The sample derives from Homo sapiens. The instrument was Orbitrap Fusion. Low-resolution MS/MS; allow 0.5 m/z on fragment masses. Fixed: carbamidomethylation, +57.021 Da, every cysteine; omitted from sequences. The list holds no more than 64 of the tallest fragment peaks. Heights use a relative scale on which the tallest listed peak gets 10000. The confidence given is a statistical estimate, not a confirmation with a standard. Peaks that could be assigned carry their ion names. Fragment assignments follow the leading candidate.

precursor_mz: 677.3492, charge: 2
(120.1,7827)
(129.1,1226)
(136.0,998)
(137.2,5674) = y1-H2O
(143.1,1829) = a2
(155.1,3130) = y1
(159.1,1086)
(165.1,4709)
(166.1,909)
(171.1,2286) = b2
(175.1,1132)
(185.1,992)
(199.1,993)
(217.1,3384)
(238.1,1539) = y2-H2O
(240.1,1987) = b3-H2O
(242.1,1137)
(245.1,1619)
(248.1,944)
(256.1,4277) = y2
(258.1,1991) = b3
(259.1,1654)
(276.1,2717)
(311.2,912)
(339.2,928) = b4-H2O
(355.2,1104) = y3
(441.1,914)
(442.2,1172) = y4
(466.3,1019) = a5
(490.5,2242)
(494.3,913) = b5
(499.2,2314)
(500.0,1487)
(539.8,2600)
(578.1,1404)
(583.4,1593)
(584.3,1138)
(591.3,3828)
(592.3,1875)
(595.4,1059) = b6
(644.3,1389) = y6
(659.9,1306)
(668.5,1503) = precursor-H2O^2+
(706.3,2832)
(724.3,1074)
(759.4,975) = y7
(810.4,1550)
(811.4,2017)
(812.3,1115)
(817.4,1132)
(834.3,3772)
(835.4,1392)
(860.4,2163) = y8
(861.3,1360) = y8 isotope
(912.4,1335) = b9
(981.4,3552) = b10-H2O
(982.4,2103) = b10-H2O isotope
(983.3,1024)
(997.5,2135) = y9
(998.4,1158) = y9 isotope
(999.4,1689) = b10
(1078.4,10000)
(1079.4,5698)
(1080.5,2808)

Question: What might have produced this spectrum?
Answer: GLSVHTDMASVTK(+8.01)
Certainty: 99%
Also possible: none in contention